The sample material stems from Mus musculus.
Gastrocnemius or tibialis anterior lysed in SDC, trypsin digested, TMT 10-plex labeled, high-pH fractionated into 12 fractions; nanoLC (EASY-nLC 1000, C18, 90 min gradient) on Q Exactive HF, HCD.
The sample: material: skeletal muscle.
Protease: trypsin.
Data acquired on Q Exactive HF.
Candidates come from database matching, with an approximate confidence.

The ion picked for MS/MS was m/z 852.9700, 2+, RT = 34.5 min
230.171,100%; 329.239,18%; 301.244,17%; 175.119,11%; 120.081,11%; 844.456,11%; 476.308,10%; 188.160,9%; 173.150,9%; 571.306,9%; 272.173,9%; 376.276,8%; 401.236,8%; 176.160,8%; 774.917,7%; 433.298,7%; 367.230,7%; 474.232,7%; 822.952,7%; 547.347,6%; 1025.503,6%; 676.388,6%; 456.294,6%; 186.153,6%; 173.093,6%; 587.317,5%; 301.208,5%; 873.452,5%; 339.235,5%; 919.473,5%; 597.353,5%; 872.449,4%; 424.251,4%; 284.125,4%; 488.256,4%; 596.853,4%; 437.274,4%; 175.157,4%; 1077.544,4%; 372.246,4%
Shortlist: {"[+229.1629]-VFAENETGLSRPR": "99%"}
PTMs: a TMT 6/10/11-plex tag on the N-terminus
Monoisotopic mass: 1703.9158 Da
Precursor mass error: +5.7 ppm
Intensity explained: 56%
Bond coverage: 8 of 12
Protein: Titin (Ttn, A2ASS6)
Taxon: Mus musculus
Neutral mass: 1703.925 Da
Residues whose order the peaks leave open: N5-E6, T7-G8, L9-R11
Assignments: 120.081 (imm. F); 175.119 (y1); 230.171 (whole tag); 272.173 (y2); 301.244 (a1); 329.239 (b1); 476.308 (b2); 547.347 (b3); 676.388 (b4); 844.456 (p-NH3++); 919.473 (b6); 1077.544 (b8)